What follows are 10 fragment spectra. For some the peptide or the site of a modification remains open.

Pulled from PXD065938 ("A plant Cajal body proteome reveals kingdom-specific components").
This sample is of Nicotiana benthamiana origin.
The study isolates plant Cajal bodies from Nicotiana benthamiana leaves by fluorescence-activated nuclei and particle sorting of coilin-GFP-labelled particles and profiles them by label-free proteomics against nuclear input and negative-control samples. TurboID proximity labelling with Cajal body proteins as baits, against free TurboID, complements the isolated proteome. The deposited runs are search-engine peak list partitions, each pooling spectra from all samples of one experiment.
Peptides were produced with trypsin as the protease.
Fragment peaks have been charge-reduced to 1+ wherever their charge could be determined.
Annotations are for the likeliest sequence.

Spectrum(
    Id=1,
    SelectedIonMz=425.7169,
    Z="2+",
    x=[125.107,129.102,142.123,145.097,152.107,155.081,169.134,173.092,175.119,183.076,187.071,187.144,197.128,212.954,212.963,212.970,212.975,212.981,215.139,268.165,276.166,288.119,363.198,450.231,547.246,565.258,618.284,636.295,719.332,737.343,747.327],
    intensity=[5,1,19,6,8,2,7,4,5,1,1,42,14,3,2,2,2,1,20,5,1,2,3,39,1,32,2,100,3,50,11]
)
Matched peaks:
145.097 → internal TA-CO
155.081 → internal TA-H2O
173.092 → internal TA
175.119 → y1+
187.071 → internal AD
187.144 → a2+
197.128 → b2-H2O+
215.139 → b2+
268.165 → b3-H2O+
276.166 → y2+
288.119 → internal TAD
363.198 → y3+
450.231 → y4+
547.246 → y5-H2O+
565.258 → y5+
618.284 → y6-H2O+
636.295 → y6+
719.332 → y7-H2O+
737.343 → y7+
Proposed sequence: LTADSSTR
Estimated probability: 99%
Intensity explained: 84% | Cleavages seen: 7 of 7 | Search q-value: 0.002 | Stretches of unproven order: none

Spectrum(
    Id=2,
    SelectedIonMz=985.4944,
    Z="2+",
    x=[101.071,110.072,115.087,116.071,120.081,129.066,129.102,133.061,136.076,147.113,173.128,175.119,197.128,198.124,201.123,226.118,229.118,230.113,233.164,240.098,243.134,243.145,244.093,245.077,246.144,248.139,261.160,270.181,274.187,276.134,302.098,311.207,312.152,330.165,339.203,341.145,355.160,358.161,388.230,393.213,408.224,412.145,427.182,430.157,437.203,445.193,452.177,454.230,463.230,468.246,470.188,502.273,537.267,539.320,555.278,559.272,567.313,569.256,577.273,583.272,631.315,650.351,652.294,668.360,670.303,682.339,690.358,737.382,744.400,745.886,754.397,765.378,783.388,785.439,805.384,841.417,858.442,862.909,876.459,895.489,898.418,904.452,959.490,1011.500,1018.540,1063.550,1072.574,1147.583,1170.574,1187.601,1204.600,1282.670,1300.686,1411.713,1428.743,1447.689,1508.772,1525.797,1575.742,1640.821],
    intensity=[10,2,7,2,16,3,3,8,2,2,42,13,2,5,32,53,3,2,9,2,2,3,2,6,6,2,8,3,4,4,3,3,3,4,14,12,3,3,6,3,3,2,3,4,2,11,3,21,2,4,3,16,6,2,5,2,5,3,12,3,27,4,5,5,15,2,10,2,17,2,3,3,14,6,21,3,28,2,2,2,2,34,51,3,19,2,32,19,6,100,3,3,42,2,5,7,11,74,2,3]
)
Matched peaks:
101.071 → immonium Q
173.128 → a2+
175.119 → y1+
198.124 → internal PQ-CO
201.123 → b2+
226.118 → internal PQ
229.118 → internal ID
243.134 → internal LE
244.093 → internal EN
245.077 → internal ED
274.187 → y2+
312.152 → b3-H2O+
330.165 → b3+
339.203 → internal PQI
341.145 → internal DPQ
358.161 → internal LED
388.230 → y3+
427.182 → b4-H2O+
445.193 → b4+
454.230 → internal DPQI
470.188 → internal EDPQ
502.273 → y4+
567.313 → internal PQIDL
631.315 → y5+
652.294 → b6-H2O+
668.360 → internal PQIDLT
670.303 → b6+
744.400 → y6+
754.397 → y13-H2O++
765.378 → b7-H2O+
783.388 → b7+
841.417 → y7-NH3+
858.442 → y7+
898.418 → b8+
959.490 → y8+
1011.500 → b9+
1072.574 → y9+
1170.574 → y10-NH3+
1187.601 → y10+
1282.670 → y11-H2O+
1300.686 → y11+
1411.713 → y12-NH3+
1428.743 → y12+
1508.772 → y13-NH3+
1525.797 → y13+
1640.821 → y14+
Proposed sequence: SLEDPQIDLTNLENNVR
Estimated probability: 99%
Intensity explained: 71% | Cleavages seen: 15 of 16 | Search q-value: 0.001 | Stretches of unproven order: S1-L2

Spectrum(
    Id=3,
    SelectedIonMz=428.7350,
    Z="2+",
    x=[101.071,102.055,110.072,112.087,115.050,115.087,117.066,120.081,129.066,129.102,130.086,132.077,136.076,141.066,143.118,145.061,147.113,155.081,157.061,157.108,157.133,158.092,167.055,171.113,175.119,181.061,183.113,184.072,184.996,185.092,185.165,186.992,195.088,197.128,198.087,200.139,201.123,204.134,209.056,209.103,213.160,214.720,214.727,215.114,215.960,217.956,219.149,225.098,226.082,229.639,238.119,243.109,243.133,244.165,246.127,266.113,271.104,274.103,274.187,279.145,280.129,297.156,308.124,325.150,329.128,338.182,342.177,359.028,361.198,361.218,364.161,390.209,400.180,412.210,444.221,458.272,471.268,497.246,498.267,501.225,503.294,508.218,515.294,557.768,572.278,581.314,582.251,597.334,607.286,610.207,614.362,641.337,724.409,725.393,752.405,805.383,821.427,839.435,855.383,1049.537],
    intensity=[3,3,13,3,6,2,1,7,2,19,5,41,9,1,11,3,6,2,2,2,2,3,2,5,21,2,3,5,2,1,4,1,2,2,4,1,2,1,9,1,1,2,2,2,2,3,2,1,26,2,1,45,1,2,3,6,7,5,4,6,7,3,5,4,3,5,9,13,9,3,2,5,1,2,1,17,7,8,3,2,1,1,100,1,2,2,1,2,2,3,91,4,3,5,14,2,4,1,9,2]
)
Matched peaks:
101.071 → immonium Q
112.087 → immonium R-NH3
155.081 → internal GP
157.108 → y1-H2O+
158.092 → y1-NH3+
175.119 → y1+
185.092 → internal PS
215.114 → a2+
225.098 → b2-H2O+
226.082 → b2-NH3+
229.639 → y4++
243.109 → b2+
274.187 → y2+
325.150 → b3-NH3+
342.177 → b3+
361.218 → y3+
458.272 → y4+
498.267 → y5-NH3+
515.294 → y5+
597.334 → y6-NH3+
614.362 → y6+
724.409 → y7-H2O+
725.393 → y7-NH3+
Proposed sequence: NQVGPSVR
Estimated probability: 99%
Intensity explained: 51% | Cleavages seen: 6 of 7 | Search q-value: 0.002 | Stretches of unproven order: N1-Q2

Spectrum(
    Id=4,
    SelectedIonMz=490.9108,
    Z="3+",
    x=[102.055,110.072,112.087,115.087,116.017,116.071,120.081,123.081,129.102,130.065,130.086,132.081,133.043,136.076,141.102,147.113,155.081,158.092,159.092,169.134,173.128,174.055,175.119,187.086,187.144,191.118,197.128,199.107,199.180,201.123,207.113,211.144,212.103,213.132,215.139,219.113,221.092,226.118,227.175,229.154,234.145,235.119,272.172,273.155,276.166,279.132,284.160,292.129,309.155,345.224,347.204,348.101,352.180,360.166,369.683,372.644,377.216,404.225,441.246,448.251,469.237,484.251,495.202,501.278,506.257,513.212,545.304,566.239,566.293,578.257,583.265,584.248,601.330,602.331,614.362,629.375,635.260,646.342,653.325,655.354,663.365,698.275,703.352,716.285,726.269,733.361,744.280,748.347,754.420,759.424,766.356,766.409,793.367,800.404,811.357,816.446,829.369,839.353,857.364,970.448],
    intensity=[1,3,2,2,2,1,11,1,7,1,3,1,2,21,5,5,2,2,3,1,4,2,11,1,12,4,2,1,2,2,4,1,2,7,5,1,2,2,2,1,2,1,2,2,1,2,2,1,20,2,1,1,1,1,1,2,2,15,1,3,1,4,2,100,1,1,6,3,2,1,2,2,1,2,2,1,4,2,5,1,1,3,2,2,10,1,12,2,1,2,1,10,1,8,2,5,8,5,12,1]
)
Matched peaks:
102.055 → a1+
110.072 → immonium H
112.087 → immonium R-NH3
133.043 → immonium C(cam)
155.081 → internal PG
158.092 → y1-NH3+
175.119 → y1+
199.180 → internal LL-CO
211.144 → internal LP
226.118 → internal PGA
227.175 → internal LL
276.166 → y2+
347.204 → y3+
372.644 → b6++
404.225 → y4+
484.251 → y5-NH3+
495.202 → b4-H2O+
501.278 → y5+
513.212 → b4+
566.239 → b5-H2O+
584.248 → b5+
614.362 → y6+
716.285 → a6+
726.269 → b6-H2O+
744.280 → b6+
793.367 → b7-CH4SO+
829.369 → a7+
839.353 → b7-H2O+
857.364 → b7+
970.448 → b8+
Proposed sequence: EM[Oxidation]VHAC[Carbamidomethyl]LLPGATR
Estimated probability: 98%
Intensity explained: 49% | Cleavages seen: 9 of 12 | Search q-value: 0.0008 | Stretches of unproven order: E1-H4

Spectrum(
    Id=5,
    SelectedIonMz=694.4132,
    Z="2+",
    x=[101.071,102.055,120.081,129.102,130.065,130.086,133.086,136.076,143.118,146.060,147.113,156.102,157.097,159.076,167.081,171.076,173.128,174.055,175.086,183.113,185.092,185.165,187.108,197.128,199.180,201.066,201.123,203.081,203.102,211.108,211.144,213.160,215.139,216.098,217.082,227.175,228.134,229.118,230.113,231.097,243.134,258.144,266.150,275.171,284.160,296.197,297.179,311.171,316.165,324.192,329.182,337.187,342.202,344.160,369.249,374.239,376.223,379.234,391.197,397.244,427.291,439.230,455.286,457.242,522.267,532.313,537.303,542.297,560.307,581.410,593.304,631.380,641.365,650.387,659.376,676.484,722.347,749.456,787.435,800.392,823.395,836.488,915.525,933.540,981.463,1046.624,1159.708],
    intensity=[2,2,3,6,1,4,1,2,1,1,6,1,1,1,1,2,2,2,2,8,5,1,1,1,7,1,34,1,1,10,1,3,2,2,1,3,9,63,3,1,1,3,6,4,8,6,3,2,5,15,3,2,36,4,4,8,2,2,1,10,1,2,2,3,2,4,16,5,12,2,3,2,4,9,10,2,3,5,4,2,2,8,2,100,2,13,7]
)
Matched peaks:
101.071 → immonium Q
102.055 → a1+
129.102 → y1-H2O+
130.086 → y1-NH3+
136.076 → immonium Y
147.113 → y1+
157.097 → internal PS-CO
167.081 → internal PS-H2O
185.092 → internal PS
185.165 → internal VI-CO
187.108 → internal SV
199.180 → internal IL-CO
201.123 → a2+
211.108 → b2-H2O+
211.144 → internal LP
213.160 → internal VI
227.175 → internal IL
228.134 → internal VQ
229.118 → b2+
258.144 → y2-NH3+
266.150 → internal PSV-H2O
275.171 → y2+
284.160 → internal PSV
324.192 → b3-H2O+
342.202 → b3+
374.239 → y3+
376.223 → internal VIY
391.197 → internal YVQ
397.244 → internal LPSV
427.291 → a4+
455.286 → b4+
537.303 → y4+
560.307 → internal PSVIY
650.387 → y5+
659.376 → internal PSVIYV
749.456 → y6+
836.488 → y7+
915.525 → y8-H2O+
933.540 → y8+
1046.624 → y9+
1159.708 → y10+
Proposed sequence: EVILPSVIYVQK
Estimated probability: 99%
Intensity explained: 80% | Cleavages seen: 10 of 11 | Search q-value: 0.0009 | Stretches of unproven order: E1-V2

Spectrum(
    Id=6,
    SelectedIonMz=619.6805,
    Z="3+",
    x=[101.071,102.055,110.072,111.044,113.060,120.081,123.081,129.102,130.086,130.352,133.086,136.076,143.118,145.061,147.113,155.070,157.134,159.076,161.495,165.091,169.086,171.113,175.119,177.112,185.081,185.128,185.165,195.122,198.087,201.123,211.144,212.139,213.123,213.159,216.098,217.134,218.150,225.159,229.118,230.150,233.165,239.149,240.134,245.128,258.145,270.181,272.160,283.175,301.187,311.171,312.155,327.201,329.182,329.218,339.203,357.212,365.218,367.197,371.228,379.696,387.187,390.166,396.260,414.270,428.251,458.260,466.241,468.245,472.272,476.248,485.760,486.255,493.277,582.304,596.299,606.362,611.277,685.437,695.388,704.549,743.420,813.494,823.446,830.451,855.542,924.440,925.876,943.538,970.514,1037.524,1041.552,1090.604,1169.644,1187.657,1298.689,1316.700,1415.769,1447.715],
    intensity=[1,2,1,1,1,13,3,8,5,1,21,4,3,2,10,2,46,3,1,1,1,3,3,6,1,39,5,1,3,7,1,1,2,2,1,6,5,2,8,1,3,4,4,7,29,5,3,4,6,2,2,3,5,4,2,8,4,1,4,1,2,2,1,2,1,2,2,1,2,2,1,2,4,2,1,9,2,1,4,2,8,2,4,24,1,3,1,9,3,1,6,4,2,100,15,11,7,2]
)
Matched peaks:
101.071 → immonium Q
102.055 → immonium E
110.072 → immonium H
120.081 → immonium F
129.102 → y1-H2O+
130.086 → y1-NH3+
143.118 → internal GL-CO
145.061 → internal SG
147.113 → y1+
157.134 → a2+
159.076 → internal AS
171.113 → internal GL
185.128 → b2+
185.165 → internal LV-CO
198.087 → internal ASG-H2O
201.123 → y2-NH3+
213.159 → internal LV
216.098 → internal ASG
217.134 → internal PF-CO
218.150 → y2+
229.118 → internal VE
240.134 → internal SGL-H2O
245.128 → internal PF
258.145 → internal SGL
270.181 → internal GLV
272.160 → b3+
301.187 → a4+
311.171 → b4-H2O+
329.182 → b4+
357.212 → internal SGLV
365.218 → y3+
466.241 → internal SHLQ
472.272 → y8++
476.248 → y4-NH3+
493.277 → y4+
582.304 → internal PFISH
606.362 → y5+
695.388 → internal PFISHL
743.420 → y6+
830.451 → y7+
943.538 → y8+
1090.604 → y9+
1169.644 → y10-H2O+
1187.657 → y10+
1298.689 → y11-H2O+
1316.700 → y11+
1415.769 → y12+
Proposed sequence: LASGLVEPFISHLQFAK
Estimated probability: 99%
Intensity explained: 77% | Cleavages seen: 15 of 16 | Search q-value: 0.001 | Stretches of unproven order: L1-A2

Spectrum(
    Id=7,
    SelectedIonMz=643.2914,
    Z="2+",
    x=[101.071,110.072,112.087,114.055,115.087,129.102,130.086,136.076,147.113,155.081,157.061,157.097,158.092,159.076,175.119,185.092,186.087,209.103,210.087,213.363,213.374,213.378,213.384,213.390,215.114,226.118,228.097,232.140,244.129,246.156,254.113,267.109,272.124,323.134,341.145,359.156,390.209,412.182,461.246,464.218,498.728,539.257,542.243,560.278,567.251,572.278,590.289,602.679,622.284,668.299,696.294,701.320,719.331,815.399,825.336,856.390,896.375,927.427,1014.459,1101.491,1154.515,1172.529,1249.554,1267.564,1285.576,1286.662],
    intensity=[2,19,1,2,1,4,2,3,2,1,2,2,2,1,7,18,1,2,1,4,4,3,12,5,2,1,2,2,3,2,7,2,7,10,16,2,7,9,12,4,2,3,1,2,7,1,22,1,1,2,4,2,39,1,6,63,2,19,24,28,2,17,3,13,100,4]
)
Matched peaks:
110.072 → immonium H
112.087 → immonium R-NH3
114.055 → b1+
157.097 → a2+
158.092 → y1-NH3+
159.076 → internal AS
175.119 → y1+
185.092 → b2+
209.103 → internal AH
215.114 → y2-NH3+
232.140 → y2+
244.129 → a3+
254.113 → b3-H2O+
267.109 → internal HE
272.124 → b3+
341.145 → b4-H2O+
359.156 → b4+
390.209 → y4+
412.182 → b5-H2O+
461.246 → y5+
464.218 → y9++
498.728 → y10-H2O++
539.257 → a6+
542.243 → y11-H2O++
567.251 → b6+
572.278 → y6-H2O+
590.289 → y6+
668.299 → a7+
696.294 → b7+
701.320 → y7-H2O+
719.331 → y7+
825.336 → b8+
856.390 → y8+
896.375 → b9+
927.427 → y9+
1014.459 → y10+
1101.491 → y11+
1154.515 → y12-H2O+
1172.529 → y12+
1285.576 → prec+
Proposed sequence: [Acetyl]-AASSAHEEAGTGR
Estimated probability: 99%
Intensity explained: 84% | Cleavages seen: 11 of 12 | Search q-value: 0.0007 | Stretches of unproven order: G10-T11

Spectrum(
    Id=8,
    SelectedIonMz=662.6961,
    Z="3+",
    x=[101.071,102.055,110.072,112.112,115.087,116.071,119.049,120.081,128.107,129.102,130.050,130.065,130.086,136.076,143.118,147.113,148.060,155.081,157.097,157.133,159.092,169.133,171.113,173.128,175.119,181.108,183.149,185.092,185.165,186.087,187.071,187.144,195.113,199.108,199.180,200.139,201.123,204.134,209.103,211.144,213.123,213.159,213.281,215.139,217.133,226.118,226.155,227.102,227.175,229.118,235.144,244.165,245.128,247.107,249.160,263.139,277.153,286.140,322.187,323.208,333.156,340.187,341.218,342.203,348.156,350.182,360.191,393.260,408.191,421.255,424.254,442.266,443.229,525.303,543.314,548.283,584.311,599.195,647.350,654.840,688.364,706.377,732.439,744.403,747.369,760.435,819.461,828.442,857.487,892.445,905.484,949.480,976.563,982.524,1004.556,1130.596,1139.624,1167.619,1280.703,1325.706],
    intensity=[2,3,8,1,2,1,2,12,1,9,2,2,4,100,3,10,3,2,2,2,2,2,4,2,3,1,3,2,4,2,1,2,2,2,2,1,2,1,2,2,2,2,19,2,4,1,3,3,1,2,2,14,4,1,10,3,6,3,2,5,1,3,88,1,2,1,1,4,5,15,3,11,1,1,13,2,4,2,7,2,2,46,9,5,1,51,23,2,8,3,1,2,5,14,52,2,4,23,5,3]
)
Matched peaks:
102.055 → immonium E
110.072 → immonium H
120.081 → immonium F
129.102 → y1-H2O+
130.086 → y1-NH3+
136.076 → immonium Y
147.113 → y1+
171.113 → y3++
181.108 → internal AH-CO
183.149 → internal LP-CO
185.165 → a2+
195.113 → internal PP
199.108 → internal TP
209.103 → internal AH
211.144 → internal LP
213.123 → y4-NH3++
213.159 → b2+
217.133 → internal PF-CO
226.155 → y2-H2O+
227.102 → internal PE
244.165 → y2+
245.128 → internal PF
249.160 → internal YL-CO
277.153 → internal YL
322.187 → internal IAH
323.208 → y3-H2O+
340.187 → internal PEL
341.218 → y3+
393.260 → a4+
408.191 → internal PFY
421.255 → b4+
424.254 → y4-H2O+
442.266 → y4+
525.303 → y5-H2O+
543.314 → y5+
584.311 → b10++
647.350 → b6+
688.364 → y6-H2O+
706.377 → y6+
732.439 → a7+
747.369 → internal PELPFY
760.435 → b7+
819.461 → y7+
857.487 → b8+
976.563 → a9+
982.524 → y8+
1004.556 → b9+
1139.624 → a10+
1167.619 → b10+
1280.703 → b11+
Proposed sequence: VIAHPELPFYLYTTPPK
Estimated probability: 50%
Lower-ranked matches: VIAHPELPFYIYTTPPK (prob. 50%)
Mass alone cannot separate the I and L versions.

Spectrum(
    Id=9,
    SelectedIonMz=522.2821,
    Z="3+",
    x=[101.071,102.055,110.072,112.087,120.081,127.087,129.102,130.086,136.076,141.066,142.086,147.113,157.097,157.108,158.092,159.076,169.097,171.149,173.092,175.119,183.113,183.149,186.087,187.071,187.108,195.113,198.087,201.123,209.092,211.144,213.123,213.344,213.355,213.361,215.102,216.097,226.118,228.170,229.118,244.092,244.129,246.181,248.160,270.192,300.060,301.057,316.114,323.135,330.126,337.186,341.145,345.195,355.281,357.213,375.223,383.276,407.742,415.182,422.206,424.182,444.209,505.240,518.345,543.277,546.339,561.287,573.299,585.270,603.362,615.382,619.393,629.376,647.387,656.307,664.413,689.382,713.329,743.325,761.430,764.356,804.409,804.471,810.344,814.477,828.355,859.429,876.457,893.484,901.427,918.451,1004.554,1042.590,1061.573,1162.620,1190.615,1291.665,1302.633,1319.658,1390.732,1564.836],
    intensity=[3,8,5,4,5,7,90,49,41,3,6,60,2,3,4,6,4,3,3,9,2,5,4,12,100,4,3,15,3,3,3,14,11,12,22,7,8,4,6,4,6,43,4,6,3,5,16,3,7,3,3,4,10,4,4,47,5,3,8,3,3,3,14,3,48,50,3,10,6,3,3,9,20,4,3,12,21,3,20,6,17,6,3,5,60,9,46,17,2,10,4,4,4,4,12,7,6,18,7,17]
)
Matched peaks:
102.055 → immonium E
112.087 → immonium R-NH3
127.087 → b2-NH3++
129.102 → y1-H2O+
130.086 → y1-NH3+
136.076 → immonium Y
147.113 → y1+
159.076 → internal GE-CO
187.071 → internal GE
198.087 → internal TN-H2O
201.123 → internal EV-CO
216.097 → internal TN
228.170 → y2-H2O+
229.118 → internal EV
244.129 → internal DK
246.181 → y2+
270.192 → b2+
316.114 → internal GEE
345.195 → y6++
355.281 → a3+
357.213 → y3-H2O+
375.223 → y3+
383.276 → b3+
415.182 → internal GEEV
444.209 → internal KGEE
518.345 → a4+
543.277 → y5-H2O+
546.339 → b4+
561.287 → y5+
619.393 → a5+
629.376 → b5-H2O+
647.387 → b5+
689.382 → y6+
761.430 → b6+
804.409 → y7+
859.429 → b7-NH3+
876.457 → b7+
901.427 → y8-NH3+
918.451 → y8+
1004.554 → b8+
1061.573 → b9+
1162.620 → a10+
1190.615 → b10+
1291.665 → a11+
1302.633 → b11-NH3+
1319.658 → b11+
1390.732 → y12-H2O+
1564.836 → prec+
Proposed sequence: RLIYTNDKGEEVK
Estimated probability: 99%
Intensity explained: 64% | Cleavages seen: 11 of 12 | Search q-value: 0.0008 | Stretches of unproven order: R1-L2

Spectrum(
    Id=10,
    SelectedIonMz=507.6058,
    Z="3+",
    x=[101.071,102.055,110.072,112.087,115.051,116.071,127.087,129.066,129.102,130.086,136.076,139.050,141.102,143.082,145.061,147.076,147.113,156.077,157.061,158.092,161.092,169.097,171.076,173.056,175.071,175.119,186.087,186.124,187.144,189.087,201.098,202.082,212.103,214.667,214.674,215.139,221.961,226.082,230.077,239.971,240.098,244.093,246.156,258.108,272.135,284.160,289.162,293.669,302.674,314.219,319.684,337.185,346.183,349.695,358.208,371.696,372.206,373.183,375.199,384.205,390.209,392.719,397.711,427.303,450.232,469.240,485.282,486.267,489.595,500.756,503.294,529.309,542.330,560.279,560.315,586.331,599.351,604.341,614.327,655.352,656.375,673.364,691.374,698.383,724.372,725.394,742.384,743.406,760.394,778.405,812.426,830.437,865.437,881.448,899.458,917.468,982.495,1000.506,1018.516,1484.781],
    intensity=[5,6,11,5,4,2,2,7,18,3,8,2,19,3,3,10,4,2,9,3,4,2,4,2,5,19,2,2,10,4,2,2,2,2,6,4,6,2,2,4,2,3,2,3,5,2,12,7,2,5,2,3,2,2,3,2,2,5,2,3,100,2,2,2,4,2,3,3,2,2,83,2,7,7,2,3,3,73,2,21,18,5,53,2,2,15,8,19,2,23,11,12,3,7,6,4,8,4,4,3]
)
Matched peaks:
102.055 → immonium E
112.087 → immonium R-NH3
129.102 → y1-H2O+
130.086 → y1-NH3+
147.113 → y1+
293.669 → y5-H2O++
302.674 → y5++
337.185 → y6-H2O++
346.183 → y6++
372.206 → b7++
450.232 → b9-H2O++
500.756 → b10-H2O++
586.331 → y5-H2O+
604.341 → y5+
614.327 → b12-H2O++
673.364 → y6-H2O+
691.374 → y6+
725.394 → b7-H2O+
743.406 → b7+
760.394 → y7-H2O+
778.405 → y7+
812.426 → b8-H2O+
830.437 → b8+
899.458 → b9-H2O+
917.468 → b9+
1000.506 → b10-H2O+
1018.516 → b10+
Proposed sequence: SRVSKANSSTLNEK
Estimated probability: 80%
Lower-ranked matches: something unlisted (prob. 20%)